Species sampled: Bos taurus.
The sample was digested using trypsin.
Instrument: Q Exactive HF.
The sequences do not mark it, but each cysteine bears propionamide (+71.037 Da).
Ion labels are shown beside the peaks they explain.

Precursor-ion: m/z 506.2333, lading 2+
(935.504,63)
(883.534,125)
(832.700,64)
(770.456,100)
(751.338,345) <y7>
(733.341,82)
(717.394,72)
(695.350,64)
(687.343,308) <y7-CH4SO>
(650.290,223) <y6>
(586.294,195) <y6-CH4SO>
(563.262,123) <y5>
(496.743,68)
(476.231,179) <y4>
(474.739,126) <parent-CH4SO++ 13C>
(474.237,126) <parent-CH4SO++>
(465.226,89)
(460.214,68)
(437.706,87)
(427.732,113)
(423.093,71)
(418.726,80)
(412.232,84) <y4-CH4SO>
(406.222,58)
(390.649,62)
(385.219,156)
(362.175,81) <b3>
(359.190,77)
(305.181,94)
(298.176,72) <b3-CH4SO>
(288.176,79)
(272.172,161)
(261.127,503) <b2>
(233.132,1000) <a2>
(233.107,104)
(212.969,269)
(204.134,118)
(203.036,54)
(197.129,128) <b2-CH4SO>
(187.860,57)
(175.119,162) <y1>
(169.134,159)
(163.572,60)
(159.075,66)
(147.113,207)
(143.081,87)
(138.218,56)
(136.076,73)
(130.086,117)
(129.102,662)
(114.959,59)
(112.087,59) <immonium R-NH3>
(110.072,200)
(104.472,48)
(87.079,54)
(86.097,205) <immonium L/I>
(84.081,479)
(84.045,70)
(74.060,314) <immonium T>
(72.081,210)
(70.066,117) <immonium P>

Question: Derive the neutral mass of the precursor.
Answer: From (m/z − 1.00728) × 2 we get 1010.452 Da.

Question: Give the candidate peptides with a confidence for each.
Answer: M[Oxidation]LTSSPGM[Oxidation]R - confident

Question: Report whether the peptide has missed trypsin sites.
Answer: No site was missed.

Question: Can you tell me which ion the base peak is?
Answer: m/z 233.132 is assigned as a2, that is, the first 2 residues (ML), charge 1+, minus CO.

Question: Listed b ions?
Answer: b2 and b3.

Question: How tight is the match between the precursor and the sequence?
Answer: With a calculated m/z of 506.2335, the error comes to -0.4 ppm.